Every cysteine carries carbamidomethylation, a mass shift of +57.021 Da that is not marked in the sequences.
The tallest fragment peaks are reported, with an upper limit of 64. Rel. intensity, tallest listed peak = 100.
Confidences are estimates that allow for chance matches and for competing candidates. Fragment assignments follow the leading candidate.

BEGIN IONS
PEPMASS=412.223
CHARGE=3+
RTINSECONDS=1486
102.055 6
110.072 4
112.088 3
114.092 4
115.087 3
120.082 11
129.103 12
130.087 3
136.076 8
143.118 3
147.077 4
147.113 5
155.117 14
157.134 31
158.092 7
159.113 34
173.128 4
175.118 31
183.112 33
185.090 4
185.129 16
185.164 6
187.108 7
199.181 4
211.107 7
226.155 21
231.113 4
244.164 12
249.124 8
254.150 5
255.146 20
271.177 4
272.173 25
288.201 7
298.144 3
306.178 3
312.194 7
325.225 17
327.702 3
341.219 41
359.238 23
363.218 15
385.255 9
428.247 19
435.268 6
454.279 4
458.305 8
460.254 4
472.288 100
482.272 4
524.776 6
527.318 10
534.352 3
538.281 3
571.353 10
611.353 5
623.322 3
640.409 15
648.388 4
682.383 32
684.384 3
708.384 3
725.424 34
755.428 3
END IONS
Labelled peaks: 175.118 is y1+, 460.254 is y7++, 524.776 is y8++, 187.108 is b2+, 158.092 is y1-NH3+, 684.384 is y5-NH3+, 755.428 is y6-NH3+, 298.144 is b3-H2O+, 159.113 is a2+, 102.055 is E immonium, 112.088 is R-NH3 immonium, 120.082 is F immonium
Assignment: SVEFAEQIRR (confidence 90%)
Mods: none | Molecular formula: C53H87N17O17 | Calculated monoisotopic mass: 1233.6466 Da | Bonds covered: 3 of 9 | Observed mass: 1233.647 Da | Residues the ladder does not order: S1-V2, F4-R9

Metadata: Sample source (organism): Mycobacterium tuberculosis. Recorded for this sample: material: cells; medium: Middlebrook 7H9 with OADC; extract: whole-cell lysate, in-gel trypsin digest. Digestion was done with trypsin. Spectrometer: Q Exactive.